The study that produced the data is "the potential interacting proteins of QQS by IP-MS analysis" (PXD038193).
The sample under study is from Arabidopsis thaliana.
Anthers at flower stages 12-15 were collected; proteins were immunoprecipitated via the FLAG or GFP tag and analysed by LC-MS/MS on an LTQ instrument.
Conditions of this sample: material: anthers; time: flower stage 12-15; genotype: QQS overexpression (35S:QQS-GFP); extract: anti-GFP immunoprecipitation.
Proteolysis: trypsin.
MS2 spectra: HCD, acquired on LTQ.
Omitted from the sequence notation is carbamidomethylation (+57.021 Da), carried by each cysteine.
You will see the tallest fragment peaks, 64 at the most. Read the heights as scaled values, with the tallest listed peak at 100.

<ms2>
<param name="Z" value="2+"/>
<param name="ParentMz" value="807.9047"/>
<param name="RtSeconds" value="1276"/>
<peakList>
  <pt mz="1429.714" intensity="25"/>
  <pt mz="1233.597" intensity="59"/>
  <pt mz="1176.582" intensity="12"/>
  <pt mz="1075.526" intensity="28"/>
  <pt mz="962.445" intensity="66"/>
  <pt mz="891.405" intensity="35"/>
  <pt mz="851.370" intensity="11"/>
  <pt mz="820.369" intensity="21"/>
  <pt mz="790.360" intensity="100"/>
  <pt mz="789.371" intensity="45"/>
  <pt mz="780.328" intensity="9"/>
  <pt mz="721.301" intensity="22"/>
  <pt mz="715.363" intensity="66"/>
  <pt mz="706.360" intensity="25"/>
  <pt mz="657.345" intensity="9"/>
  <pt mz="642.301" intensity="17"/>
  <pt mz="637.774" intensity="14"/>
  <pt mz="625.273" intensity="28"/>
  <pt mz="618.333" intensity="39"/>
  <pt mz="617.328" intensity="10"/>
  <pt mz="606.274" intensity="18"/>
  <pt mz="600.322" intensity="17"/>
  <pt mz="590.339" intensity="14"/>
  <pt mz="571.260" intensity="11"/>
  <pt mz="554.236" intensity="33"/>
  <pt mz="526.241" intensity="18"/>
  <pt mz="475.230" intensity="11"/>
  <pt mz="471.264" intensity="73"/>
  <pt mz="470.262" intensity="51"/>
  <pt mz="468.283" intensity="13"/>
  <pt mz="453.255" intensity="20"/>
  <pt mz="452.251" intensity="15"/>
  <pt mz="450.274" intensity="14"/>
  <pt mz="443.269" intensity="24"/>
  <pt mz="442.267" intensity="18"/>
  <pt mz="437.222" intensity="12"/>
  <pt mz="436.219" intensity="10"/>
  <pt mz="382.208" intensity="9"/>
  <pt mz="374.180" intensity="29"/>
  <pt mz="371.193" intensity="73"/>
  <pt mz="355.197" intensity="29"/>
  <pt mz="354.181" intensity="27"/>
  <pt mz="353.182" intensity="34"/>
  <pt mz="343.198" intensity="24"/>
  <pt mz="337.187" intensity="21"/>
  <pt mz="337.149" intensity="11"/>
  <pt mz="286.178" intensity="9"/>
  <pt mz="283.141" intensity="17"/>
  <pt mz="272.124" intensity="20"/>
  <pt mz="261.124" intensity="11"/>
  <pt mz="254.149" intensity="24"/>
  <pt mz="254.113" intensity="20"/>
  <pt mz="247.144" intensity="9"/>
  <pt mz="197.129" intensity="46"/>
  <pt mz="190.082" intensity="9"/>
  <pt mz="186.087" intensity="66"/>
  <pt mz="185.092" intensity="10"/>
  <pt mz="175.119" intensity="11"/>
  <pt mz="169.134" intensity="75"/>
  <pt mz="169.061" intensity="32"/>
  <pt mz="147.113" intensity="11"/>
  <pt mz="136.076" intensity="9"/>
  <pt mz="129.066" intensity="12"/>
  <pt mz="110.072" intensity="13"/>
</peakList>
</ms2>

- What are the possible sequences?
  GQPVGTIAAVDNSEEK - very high, 99%

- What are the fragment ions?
  186.087: b2, 715.363: y14++, 962.445: y9, 1233.597: y12, 891.405: y8, 169.061: b2-NH3, 355.197: int(PVGT), 1075.526: y10, 1429.714: y14, 706.360: y14-H2O++, 343.198: int(GTIA), 254.149: int(PVG), 721.301: y6, 820.369: y7, 606.274: y5, 283.141: b3, 468.283: int(PVGTI), 1176.582: y11, 147.113: y1, 382.208: b4, 286.178: int(TIA)

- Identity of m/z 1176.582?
  What appears at m/z 1176.582 is y11, namely the last 11 residues (TIAAVDNSEEK), charge 1+.

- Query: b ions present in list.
  b2, b3 and b4.

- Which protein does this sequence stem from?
  Probable alkaline/neutral invertase B (INVB, Q9SW48), residues 123 to 138.

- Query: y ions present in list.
  y1, y5, y6, y7, y8, y9, y10, y11, y12 and y14.